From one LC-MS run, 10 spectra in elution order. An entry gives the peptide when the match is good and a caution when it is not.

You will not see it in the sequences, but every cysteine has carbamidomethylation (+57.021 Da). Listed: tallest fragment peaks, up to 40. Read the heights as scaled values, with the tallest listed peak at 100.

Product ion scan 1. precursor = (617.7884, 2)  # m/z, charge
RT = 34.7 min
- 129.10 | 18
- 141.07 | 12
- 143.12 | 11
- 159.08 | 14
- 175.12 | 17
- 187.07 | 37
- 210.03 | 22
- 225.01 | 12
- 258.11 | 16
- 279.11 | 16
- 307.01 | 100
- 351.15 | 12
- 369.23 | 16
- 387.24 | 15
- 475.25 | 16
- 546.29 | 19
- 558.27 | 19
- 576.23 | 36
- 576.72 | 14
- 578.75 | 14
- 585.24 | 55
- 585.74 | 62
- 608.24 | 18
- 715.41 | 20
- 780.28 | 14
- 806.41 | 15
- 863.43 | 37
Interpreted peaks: y5 = 475.25; y6 = 546.29; y8 = 806.41; y9 = 863.43; b2 = 187.07; b3 = 258.11; y1-H2O = 129.10; a2 = 159.08
Hits:
* ADANGPYAEAGAK (near certain)
Formula: C52H79N15O20 | Share of listed intensity explained: 26%

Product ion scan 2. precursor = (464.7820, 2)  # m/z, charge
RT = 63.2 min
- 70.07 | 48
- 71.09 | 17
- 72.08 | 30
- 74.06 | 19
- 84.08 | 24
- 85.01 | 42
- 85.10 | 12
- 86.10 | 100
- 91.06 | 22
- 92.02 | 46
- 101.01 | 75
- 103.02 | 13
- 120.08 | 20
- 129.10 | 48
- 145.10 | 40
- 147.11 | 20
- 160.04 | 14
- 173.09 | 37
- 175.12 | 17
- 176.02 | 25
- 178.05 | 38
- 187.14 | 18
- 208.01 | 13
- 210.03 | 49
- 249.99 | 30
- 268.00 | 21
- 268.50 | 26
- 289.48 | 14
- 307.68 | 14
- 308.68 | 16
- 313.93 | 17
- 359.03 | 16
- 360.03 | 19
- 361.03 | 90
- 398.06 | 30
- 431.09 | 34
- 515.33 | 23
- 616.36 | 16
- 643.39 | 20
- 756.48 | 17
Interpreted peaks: no ion series assigned
Hits: no reliable match

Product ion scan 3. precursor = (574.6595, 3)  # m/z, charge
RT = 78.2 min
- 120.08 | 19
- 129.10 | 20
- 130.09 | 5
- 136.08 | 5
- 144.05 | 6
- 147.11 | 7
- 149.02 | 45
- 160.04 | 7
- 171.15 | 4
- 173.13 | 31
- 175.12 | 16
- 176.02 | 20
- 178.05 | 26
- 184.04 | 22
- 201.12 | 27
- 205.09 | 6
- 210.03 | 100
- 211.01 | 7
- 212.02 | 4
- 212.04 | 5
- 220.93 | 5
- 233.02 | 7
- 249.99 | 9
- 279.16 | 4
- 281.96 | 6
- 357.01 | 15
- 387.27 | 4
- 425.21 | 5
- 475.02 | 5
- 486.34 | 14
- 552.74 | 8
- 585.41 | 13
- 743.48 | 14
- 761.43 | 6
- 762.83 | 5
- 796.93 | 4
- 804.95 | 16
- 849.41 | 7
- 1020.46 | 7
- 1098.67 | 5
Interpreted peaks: y1 = 175.12; y3 = 387.27; y4 = 486.34; y5 = 585.41; y7 = 743.48; y10 = 1098.67; y14++ = 761.43; y15++ = 804.95; b2 = 201.12; a2 = 173.13
Hits:
* LSGQTHQLNSAVVLVR (near certain)
Formula: C74H128N24O23 | Share of listed intensity explained: 27%

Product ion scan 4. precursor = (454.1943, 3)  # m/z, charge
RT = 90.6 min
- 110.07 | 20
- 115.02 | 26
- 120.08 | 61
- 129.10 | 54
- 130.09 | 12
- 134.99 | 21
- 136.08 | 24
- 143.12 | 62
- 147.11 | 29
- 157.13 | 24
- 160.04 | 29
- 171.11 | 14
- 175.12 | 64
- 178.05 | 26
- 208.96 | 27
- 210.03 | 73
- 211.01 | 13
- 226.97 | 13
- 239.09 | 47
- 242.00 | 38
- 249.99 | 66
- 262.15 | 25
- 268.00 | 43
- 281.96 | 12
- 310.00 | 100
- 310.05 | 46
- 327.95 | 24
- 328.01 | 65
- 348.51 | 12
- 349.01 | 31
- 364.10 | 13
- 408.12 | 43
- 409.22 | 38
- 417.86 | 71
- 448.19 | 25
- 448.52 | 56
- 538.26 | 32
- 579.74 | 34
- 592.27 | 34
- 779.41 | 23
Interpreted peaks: no ion series assigned
Hits: unassigned

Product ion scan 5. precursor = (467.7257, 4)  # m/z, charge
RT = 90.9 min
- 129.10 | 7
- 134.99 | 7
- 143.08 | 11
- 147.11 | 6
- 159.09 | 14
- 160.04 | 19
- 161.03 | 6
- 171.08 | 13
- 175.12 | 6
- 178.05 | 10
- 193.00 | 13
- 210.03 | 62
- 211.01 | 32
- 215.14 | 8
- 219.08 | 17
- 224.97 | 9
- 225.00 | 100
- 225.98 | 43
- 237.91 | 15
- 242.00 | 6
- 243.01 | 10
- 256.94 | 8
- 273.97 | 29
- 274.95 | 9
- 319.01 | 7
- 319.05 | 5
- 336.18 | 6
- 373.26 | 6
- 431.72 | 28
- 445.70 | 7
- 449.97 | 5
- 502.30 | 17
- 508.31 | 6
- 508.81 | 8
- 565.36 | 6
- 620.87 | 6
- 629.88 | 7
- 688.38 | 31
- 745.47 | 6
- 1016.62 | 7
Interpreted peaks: no ion series assigned
Hits: unknown

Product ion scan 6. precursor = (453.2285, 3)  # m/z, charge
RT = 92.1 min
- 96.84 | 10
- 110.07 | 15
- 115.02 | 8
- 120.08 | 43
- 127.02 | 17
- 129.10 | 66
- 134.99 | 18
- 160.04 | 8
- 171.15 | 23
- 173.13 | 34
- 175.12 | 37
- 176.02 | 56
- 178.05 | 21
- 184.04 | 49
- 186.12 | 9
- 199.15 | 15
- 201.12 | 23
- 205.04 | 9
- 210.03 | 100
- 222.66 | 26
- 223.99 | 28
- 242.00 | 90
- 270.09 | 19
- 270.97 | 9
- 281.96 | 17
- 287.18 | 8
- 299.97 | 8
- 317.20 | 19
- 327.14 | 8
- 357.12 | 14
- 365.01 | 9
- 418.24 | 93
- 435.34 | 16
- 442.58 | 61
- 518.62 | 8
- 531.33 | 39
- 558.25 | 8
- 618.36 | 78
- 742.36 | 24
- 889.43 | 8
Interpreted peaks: no ion series assigned
Hits: no reliable match

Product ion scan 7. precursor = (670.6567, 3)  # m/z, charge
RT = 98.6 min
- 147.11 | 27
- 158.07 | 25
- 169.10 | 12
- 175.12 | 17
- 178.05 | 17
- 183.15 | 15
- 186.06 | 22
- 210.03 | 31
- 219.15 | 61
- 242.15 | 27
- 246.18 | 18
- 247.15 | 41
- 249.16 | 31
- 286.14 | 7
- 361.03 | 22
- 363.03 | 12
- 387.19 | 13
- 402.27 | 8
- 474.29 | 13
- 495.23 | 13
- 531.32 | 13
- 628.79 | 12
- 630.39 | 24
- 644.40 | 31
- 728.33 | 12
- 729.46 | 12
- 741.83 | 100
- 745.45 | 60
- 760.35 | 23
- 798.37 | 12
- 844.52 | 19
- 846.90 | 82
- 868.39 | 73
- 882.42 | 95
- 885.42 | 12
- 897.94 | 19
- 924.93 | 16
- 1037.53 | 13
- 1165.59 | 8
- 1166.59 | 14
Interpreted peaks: y1 = 175.12; y6 = 728.33; y11++ = 628.79; y13++ = 741.83; y14++ = 798.37; y15++ = 846.90; y16++ = 882.42; b2 = 247.15; a2 = 219.15
Hits:
* FVAPIPEAERGDMMGAYR (very likely)
Formula: C88H136N24O26S2 | Share of listed intensity explained: 40%
Likely interfering peptide: IQVEHTVTEQVTGIDIVK [z=3] - y1 = 147.11; b2 = 242.15; y2 = 246.18; y4 = 474.29; y6 = 644.40; y7 = 745.45; y8 = 844.52; b9 = 1037.53; b10 = 1165.59

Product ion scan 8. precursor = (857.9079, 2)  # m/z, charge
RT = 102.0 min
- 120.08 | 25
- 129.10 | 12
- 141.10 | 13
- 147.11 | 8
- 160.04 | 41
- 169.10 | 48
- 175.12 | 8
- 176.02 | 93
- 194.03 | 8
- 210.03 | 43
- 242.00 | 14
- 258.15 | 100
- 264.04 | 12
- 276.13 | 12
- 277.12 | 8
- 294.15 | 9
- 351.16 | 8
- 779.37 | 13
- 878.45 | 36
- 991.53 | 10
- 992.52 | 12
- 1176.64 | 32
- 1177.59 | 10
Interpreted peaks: no ion series assigned
Hits: no peptide assigned

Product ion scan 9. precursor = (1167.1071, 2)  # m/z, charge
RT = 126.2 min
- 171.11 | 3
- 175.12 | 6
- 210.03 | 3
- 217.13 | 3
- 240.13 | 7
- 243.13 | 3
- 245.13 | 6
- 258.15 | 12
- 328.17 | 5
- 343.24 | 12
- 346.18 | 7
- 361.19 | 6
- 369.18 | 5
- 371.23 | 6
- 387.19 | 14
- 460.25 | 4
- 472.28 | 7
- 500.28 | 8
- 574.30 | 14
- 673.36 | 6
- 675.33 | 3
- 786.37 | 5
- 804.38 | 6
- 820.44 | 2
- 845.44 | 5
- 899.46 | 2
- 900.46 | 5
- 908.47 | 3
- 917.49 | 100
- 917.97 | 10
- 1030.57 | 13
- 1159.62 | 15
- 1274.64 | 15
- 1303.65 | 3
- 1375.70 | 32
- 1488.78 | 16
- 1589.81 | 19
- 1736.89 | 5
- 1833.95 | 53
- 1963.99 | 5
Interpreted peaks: y1 = 175.12; y3 = 361.19; y4 = 460.25; y5 = 574.30; y6 = 673.36; y7 = 820.44; y8 = 917.49; y9 = 1030.57; y10 = 1159.62; y11 = 1274.64; y12 = 1375.70; y13 = 1488.78; y14 = 1589.81; y15 = 1736.89; y16 = 1833.95; b3 = 258.15; b4 = 371.23; b5 = 500.28; b8 = 845.44; b12 = 1303.65; y8-NH3 = 900.46; y16-H2O++ = 908.47; b3-H2O = 240.13; a4 = 343.24; a5 = 472.28; int(GL) = 171.11; int(PF-CO) = 217.13; int(LE) = 243.13; int(PF) = 245.13; int(PFT-H2O) = 328.17; int(PFT) = 346.18; int(SGLE) = 387.19; int(PFTLTD) = 675.33
Hits:
* LSGLEPFTLTDEIPFVNVGER (near certain)
Formula: C106H165N25O34 | Share of listed intensity explained: 92%

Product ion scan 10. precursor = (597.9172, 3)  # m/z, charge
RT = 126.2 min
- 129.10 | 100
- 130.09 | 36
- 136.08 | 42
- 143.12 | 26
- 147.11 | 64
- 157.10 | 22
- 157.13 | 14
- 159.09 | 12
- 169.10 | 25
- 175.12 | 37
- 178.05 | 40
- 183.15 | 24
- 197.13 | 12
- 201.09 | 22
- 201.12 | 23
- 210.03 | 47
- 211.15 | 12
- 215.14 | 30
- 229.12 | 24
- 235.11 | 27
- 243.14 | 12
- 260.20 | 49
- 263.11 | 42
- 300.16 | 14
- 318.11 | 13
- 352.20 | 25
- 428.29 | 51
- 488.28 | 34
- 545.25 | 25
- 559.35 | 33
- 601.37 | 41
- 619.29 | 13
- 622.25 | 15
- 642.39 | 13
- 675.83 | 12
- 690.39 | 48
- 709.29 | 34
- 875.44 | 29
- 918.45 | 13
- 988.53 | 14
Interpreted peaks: no ion series assigned
Hits: unidentified

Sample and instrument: Cleavage enzyme: trypsin. Tandem mass spectra were obtained on Q Exactive.